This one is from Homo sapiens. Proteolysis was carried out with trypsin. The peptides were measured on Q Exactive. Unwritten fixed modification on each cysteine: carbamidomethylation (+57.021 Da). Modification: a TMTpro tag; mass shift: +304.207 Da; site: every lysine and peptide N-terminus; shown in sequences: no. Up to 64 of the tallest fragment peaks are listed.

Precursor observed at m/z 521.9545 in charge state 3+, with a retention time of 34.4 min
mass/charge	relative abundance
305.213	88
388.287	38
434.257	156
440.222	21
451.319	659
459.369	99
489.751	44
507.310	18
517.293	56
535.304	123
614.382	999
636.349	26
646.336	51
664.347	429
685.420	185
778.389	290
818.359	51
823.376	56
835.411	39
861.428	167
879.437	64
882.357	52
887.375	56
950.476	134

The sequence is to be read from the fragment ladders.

The precursor at m/z 521.9545 with charge 3+ has a neutral mass of 1562.842 Da.

y series, read from the C-terminus, starting from water plus a proton (19.018):
y1 451.319: +432.301 = K(+304.21)
y2 614.382: +163.063 = Y
y3 685.420: +71.038 = A
What remains between the final y ion and the whole peptide (MH+)? 878.43 = a stretch that the mass alone does not identify

b series, N-terminal residue first, counted from a proton (1.007):
b1 434.257: +433.250 = E with the terminal +304.21
b2 535.304: +101.047 = T
b3 664.347: +129.043 = E
b4 778.389: +114.042 = N
b5 879.437: +101.048 = T
b6 950.476: +71.039 = A
From the last b ion to the whole peptide (MH+ - H2O): 595.36 = a gap consistent with K(+304.21) + Y

The spectrum matches ETENTAYK, whose calculated mass is 1562.844 Da.

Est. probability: 99%
Matched peaks: 305.213: whole tag, 434.257: b1, 451.319: y1, 507.310: a2, 517.293: b2-H2O, 535.304: b2, 614.382: y2, 636.349: a3, 646.336: b3-H2O, 664.347: b3, 685.420: y3, 778.389: b4, 861.428: b5-H2O, 879.437: b5, 950.476: b6